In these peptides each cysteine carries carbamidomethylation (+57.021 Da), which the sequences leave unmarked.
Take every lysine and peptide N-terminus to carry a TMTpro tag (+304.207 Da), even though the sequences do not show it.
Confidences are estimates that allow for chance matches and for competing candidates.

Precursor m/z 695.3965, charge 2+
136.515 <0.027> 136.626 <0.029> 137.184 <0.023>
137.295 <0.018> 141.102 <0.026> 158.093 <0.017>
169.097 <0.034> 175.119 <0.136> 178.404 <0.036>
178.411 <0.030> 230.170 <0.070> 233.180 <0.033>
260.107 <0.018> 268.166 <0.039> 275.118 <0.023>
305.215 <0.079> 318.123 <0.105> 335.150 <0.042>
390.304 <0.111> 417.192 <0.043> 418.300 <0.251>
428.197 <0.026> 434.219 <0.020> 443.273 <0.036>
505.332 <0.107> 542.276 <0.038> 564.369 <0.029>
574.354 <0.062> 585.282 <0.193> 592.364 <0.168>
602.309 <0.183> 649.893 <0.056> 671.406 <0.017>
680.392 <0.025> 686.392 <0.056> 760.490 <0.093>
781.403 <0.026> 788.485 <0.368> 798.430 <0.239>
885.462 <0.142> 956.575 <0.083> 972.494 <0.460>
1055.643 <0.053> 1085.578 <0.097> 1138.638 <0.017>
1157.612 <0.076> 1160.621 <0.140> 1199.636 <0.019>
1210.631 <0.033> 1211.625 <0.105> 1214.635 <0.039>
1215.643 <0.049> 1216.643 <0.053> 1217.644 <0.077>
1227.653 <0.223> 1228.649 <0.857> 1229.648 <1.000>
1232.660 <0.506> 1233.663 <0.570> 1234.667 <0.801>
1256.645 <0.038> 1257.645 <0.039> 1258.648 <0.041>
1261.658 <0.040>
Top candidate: LSSPVPAVCR
Certainty: 0.99
Chemical formula: C54[13C]7H105N15[15N]2O17S
Cleavages seen: 7 of 9
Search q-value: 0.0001
Protein: Ribonuclease H2 subunit A (RNASEH2A, O75792)
Location: 16-25
Fragment annotation: 158.093 -> y1-17, 175.119 -> y1, 268.166 -> int. VPA, 305.215 -> tag ion, 318.123 -> y2-17, 335.150 -> y2, 390.304 -> a1, 417.192 -> y3-17, 418.300 -> b1, 428.197 -> int. PAVC, 434.219 -> y3, 505.332 -> b2, 564.369 -> a3, 574.354 -> b3-18, 585.282 -> y5-17, 592.364 -> b3, 602.309 -> y5, 671.406 -> b4-18, 686.392 -> prec-18^2, 760.490 -> a5, 781.403 -> y7-17, 788.485 -> b5, 798.430 -> y7, 885.462 -> y8, 956.575 -> b7, 972.494 -> y9, 1055.643 -> b8

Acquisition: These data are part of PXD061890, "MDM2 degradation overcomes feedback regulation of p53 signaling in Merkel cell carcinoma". In terms of species, the sample is from Homo sapiens. Proteolytic enzyme: trypsin. Setup: Orbitrap Fusion Lumos, HCD.